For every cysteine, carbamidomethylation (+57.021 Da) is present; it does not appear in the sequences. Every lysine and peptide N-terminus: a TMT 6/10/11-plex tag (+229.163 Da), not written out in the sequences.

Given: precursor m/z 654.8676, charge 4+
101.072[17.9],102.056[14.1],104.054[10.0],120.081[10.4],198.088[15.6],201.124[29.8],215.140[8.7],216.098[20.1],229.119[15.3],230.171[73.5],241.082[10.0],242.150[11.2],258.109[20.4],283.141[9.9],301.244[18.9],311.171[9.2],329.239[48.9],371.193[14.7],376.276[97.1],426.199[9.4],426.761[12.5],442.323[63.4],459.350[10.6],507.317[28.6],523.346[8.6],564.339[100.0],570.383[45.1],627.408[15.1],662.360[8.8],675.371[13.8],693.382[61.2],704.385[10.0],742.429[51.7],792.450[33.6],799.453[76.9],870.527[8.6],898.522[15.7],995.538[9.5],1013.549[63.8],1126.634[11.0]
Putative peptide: VIQGDGVDINTLQEIVEGMK [0.99]
Modified residues: only the fixed ones | Theoretical neutral mass: 2615.4246 Da | Mass error: +6.4 ppm | Intensity explained: 90% | Measured neutral mass: 2615.441 Da | Order not fixed by the main ion series: N10-I15
Assigned peaks: {"y(1)": 376.276, "y(2)": 507.317, "y(3)": 564.339, "y(4)": 693.382, "y(5)": 792.450, "b(1)": 329.239, "b(2)": 442.323, "b(3)": 570.383, "b(4)": 627.408, "b(5)": 742.429, "b(6)": 799.453, "b(7)": 898.522, "b(8)": 1013.549, "b(9)": 1126.634, "y(4)-H2O": 675.371, "a(1)": 301.244, "a(7)": 870.527, "internal NT-H2O": 198.088, "internal DI-CO": 201.124, "internal TL": 215.140, "internal NT": 216.098, "internal DI": 229.119, "internal IQ": 242.150, "internal QE": 258.109, "internal LQE": 371.193, "Q immonium": 101.072, "E immonium": 102.056, "M immonium": 104.054, "cleaved tag": 230.171}

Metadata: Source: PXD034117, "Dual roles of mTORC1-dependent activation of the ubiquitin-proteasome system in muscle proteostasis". The sample is from Mus musculus. The sample: material: skeletal muscle. Protease for the digest: trypsin. Acquired on Q Exactive HF.